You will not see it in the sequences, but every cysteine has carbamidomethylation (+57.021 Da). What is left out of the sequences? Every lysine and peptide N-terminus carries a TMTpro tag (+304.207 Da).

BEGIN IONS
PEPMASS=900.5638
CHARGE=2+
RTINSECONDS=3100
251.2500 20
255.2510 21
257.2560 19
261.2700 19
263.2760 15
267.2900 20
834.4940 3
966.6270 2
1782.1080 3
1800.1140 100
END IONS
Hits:
1. GTAKPQASK (prob. 60%)
2. another sequence or form (prob. 40%)
Fragment assignments: y5 at 834.4940; b4 at 966.6270; prec at 1800.1140

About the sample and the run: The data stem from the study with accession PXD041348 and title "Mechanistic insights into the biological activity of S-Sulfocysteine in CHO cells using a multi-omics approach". The material is from Cricetulus griseus. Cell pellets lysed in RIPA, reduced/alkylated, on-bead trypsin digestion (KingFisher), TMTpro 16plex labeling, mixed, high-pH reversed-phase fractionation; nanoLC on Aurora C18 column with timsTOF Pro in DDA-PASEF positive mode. Sample conditions: run type: fraction series; strain: CHO-K1 GS; material: cells; extract: tryptic peptides, high pH reversed-phase fraction; fraction: fraction 4. Protein digestion was performed with trypsin. Instrument of acquisition: timsTOF Pro.